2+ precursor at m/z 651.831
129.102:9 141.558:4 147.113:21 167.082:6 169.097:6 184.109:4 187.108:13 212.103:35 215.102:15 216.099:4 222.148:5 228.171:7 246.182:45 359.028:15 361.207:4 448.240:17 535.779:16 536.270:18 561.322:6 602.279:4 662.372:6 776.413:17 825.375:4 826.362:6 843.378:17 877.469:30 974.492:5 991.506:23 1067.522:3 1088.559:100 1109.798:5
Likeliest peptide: VDPNTNTISDVK, probability 99%
Modified residues: none; Elemental formula: C54H91N15O22; Bond coverage: 10 of 11; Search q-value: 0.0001; From protein: Iron-sulfur cluster assembly protein (BJF96_g968, A0A2J8CGM9); Location: 82-93; Protein's organism: Verticillium dahliae
Explained peaks: 129.10 [y1-H2O], 147.11 [y1], 184.11 [int. PN-CO], 187.11 [a2], 212.10 [int. PN], 215.10 [b2], 216.10 [int. NT], 228.17 [y2-H2O], 246.18 [y2], 361.21 [y3], 448.24 [y4], 535.78 [y10-H2O²⁺], 536.27 [y10-NH3²⁺], 561.32 [y5], 662.37 [y6], 776.41 [y7], 877.47 [y8], 974.49 [y9-NH3], 991.51 [y9], 1088.56 [y10]

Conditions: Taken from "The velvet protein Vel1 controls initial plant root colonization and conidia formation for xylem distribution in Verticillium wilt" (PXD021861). The origin of the sample is Verticillium dahliae JR2. The sample: strain: JR2; material: mycelium; medium: potato dextrose medium; time: 72 h growth; extract: GFP-Trap affinity pull-down. enzyme=trypsin. Acquisition instrument: Q Exactive HF. Fragment peaks have been charge-reduced to 1+ wherever their charge could be determined.